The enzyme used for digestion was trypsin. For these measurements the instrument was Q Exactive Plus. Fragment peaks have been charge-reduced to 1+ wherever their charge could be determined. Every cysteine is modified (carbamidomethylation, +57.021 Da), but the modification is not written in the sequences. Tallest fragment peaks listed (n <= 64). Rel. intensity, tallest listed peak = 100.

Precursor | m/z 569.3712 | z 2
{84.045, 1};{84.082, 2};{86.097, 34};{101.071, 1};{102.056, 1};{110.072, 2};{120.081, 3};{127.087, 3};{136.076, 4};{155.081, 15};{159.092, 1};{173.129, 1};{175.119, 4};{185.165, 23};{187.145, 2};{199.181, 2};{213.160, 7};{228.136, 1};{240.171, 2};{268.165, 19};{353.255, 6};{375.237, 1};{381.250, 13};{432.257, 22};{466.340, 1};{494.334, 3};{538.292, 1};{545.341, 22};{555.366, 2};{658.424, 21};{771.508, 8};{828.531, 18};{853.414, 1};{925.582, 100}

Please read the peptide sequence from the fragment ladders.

Since the precursor at m/z 569.3712 has charge 2+, its neutral mass is 1136.728 Da.

The y-ion series, read from the C-terminus, with a start of 19.018 (water plus a proton):
y1 175.119: +156.101 = R
y3 375.237: +200.118 = a mass that would fit L/I + S, or T + V
y4 432.257: +57.020 = G
y5 545.341: +113.084 = L/I
y6 658.424: +113.083 = L/I
y7 771.508: +113.084 = L/I
y8 828.531: +57.023 = G
y9 925.582: +97.051 = P
Delta mass, final y ion to intact peptide (MH+): 212.15 = a mass that would fit L/I + V

What the steps support is <gap 212.15>PGLLLG<gap 200.118>R; they leave the rest open. I and L are not distinguished.

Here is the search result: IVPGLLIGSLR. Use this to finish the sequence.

IV weighs 212.152, for the gap of 212.15.
SL weighs 200.116, for the gap of 200.118.
Total: 1136.728 Da calculated, 1136.728 Da from the precursor.

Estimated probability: 99%
Assignments: imm L/I (86.097), internal PG-CO (127.087), internal PG (155.081), y1 (175.119), a2 (185.165), b2 (213.160), internal PGL (268.165), y3 (375.237), internal PGLL (381.250), y4 (432.257), internal PGLLI (494.334), y5 (545.341), y6 (658.424), y7 (771.508), y8 (828.531), y9 (925.582)